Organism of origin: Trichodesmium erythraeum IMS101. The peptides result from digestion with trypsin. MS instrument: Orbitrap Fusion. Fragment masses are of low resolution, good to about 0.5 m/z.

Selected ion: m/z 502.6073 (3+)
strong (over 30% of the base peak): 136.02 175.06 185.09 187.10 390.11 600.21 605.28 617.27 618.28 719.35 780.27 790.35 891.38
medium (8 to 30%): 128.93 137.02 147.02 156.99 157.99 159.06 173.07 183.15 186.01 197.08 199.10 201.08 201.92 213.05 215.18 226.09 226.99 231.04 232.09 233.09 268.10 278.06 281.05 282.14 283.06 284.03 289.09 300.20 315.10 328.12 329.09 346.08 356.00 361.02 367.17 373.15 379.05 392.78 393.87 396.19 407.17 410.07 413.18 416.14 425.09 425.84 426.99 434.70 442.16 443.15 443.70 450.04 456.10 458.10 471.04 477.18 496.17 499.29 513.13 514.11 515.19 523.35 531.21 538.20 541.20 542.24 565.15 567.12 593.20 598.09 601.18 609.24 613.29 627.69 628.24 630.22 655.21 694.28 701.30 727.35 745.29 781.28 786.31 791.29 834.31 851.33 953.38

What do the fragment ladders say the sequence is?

Precursor at m/z 502.6073 and 3+, hence neutral mass 1504.800 Da.

y-ion ladder, read starting at the C-terminus, from H2O plus a proton (19.018):
y1 175.06: +156.04 = R
y2 289.09: +114.03 = N
y3 390.11: +101.02 = T
y5 617.27: +227.16 = a mass that would fit A + R, or K/Q + V, or L/I + N
y6 780.27: +163.00 = Y
y7 851.33: +71.06 = A
Last y ion to whole peptide (MH+): 654.48 = a gap (residues unknown)

b ions, from the N-terminus, starting at a proton (1.007):
b2 213.05: +212.04 = a mass that would fit D + P, or L/I + V
b3 300.20: +87.15 = S
b4 413.18: +112.98 = L/I
b5 541.20: +128.02 = K/Q
b6 655.21: +114.01 = N

These singly charged ions give only part of the sequence: <gap 212.04>SL(K/Q)NAY<gap 227.16>TNR. Any L could be I.

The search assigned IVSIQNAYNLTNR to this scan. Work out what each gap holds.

Gap 212.04 -> IV (212.152)
Gap 227.16 -> NL (227.127)
Calculated mass 1504.800 Da; observed 1504.800 Da.

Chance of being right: 0.99
What each peak is: {"175.06": "y1", "289.09": "y2", "390.11": "y3", "617.27": "y5", "780.27": "y6", "851.33": "y7", "213.05": "b2", "300.20": "b3", "413.18": "b4", "541.20": "b5", "655.21": "b6", "328.12": "b6^2", "609.24": "b11^2", "156.99": "y1-H2O", "157.99": "y1-NH3", "373.15": "y3-NH3", "282.14": "b3-H2O", "185.09": "a2", "600.21": "b11-H2O^2 or y5-NH3", "136.02": "imm(Y)", "781.28": "y6 13C"}